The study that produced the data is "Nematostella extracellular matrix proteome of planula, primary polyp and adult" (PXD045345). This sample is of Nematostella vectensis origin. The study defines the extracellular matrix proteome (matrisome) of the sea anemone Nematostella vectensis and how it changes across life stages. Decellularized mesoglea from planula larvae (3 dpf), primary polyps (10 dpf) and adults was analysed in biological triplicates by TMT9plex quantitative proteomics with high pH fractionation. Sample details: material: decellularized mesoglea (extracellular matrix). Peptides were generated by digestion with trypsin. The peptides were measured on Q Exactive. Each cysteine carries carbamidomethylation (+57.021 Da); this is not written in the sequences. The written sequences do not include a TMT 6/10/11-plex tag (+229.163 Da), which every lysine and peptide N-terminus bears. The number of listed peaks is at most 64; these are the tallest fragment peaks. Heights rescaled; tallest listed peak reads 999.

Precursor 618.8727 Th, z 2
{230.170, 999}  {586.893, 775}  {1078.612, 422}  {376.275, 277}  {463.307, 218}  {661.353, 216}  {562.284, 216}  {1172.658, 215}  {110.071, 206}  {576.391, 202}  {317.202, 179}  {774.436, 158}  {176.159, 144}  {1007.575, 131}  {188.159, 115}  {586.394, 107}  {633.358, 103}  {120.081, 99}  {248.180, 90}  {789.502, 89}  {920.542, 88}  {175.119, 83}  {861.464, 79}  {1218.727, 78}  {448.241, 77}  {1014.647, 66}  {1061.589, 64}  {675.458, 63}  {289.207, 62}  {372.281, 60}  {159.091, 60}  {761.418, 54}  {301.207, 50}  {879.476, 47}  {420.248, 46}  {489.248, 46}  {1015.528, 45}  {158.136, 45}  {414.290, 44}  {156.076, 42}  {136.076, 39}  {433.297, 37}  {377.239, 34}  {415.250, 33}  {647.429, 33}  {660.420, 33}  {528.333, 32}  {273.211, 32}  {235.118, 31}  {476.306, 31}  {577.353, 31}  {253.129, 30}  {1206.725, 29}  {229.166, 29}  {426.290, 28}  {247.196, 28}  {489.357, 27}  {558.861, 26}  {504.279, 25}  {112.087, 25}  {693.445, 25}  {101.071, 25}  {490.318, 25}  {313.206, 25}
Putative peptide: SMNVLSK
Confidence: 99%
Not ruled out: nothing close
Chemical formula: C48[13C]8H99N11[15N]2O15S
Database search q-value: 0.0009
From protein: Dynein axonemal heavy chain 2 (NEMVEDRAFT_v1g173194, A7SQG6)
Protein positions: 387-393
Order taken from the database: none
Ion assignments:
cleaved tag: 230.170
a1: 289.207
b1: 317.202
y1: 376.275
a2: 420.248
b2: 448.241
y2: 463.307
b3: 562.284
y3: 576.391
a4: 633.358
b4: 661.353
y4: 675.458
b5: 774.436
y5: 789.502
b6: 861.464
y6: 920.542